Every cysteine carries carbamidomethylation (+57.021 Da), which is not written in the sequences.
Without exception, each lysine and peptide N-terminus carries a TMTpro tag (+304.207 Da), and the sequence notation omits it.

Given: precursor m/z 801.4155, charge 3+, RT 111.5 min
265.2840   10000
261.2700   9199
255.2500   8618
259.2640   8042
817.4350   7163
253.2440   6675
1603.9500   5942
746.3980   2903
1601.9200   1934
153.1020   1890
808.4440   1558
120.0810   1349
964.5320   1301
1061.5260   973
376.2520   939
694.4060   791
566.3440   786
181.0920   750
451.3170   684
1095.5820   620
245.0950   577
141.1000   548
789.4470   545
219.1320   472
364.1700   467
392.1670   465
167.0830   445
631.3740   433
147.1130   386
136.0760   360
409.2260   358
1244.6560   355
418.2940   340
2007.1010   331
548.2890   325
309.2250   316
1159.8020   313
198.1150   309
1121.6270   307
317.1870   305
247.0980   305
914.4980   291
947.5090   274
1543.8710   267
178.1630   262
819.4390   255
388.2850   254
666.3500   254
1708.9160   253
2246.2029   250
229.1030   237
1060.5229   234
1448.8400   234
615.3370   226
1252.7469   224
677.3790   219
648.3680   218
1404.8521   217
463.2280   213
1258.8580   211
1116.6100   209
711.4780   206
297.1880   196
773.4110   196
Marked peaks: 451.32 (y1); 566.34 (y2); 694.41 (y3); 808.44 (y4); 964.53 (y6); 1095.58 (y7); 548.29 (y7^2+); 376.25 (b1); 631.37 (b4); 746.40 (b5); 817.44 (b6); 914.50 (b7); 1061.53 (b8); 677.38 (y3-NH3); 947.51 (y6-NH3); 120.08 (imm. F)
Best match: APSADAPM[Oxidation]FVMGVNQDK [secure, 98%]
Mods: oxidation on M8; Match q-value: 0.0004

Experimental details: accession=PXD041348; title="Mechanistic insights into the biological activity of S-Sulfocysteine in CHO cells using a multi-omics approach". organism=Cricetulus griseus. Experimental condition: run type: fraction series; strain: CHO-K1 GS; material: cells; extract: tryptic peptides, high pH reversed-phase fraction; fraction: fraction 3. The peptides come from proteins digested with trypsin. Measured on timsTOF Pro.